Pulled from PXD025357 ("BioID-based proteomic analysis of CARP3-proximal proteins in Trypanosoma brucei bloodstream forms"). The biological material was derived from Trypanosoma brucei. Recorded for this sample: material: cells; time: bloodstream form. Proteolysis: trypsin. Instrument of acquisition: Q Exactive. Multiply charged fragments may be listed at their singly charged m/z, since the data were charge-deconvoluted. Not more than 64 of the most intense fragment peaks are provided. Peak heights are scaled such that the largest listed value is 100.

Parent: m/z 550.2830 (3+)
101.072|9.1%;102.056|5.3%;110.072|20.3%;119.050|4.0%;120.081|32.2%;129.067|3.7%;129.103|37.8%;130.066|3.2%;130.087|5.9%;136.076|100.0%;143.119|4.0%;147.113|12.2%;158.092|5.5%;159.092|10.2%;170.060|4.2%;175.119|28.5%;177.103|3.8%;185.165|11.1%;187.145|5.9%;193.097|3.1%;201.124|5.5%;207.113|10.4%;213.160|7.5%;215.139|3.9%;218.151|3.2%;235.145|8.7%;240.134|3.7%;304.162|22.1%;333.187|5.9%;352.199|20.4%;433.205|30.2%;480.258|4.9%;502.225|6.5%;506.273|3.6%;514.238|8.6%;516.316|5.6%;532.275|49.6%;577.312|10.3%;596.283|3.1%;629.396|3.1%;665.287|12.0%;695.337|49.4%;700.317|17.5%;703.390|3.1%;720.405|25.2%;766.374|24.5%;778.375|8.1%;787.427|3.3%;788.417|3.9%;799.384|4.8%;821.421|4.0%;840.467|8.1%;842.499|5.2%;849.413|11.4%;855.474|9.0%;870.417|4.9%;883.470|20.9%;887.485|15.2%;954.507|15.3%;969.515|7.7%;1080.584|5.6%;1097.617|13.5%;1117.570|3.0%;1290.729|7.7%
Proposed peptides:
1. TLHPTLGYAYVEER | 99%
Chemical formula: C75H113N19O23
Precursor error: +0.9 ppm
Matched intensity: 54%
Bond coverage: 9 of 13
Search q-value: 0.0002
Protein: Uncharacterized protein (Tb10.61.0160, Q387Q4)
Taxon: Trypanosoma brucei
Neutral mass: 1647.827 Da
Order not shown by the fragments: T1-L2, P4-G7
Identified fragments: 102.06 imm E, 110.07 imm H, 136.08 imm Y, 158.09 y1-NH3, 175.12 y1, 187.15 a2, 215.14 b2, 304.16 y2, 352.20 b3, 433.21 y3, 532.28 y4, 695.34 y5, 720.41 b7, 766.37 y6, 855.47 a8, 883.47 b8, 954.51 b9, 1117.57 b10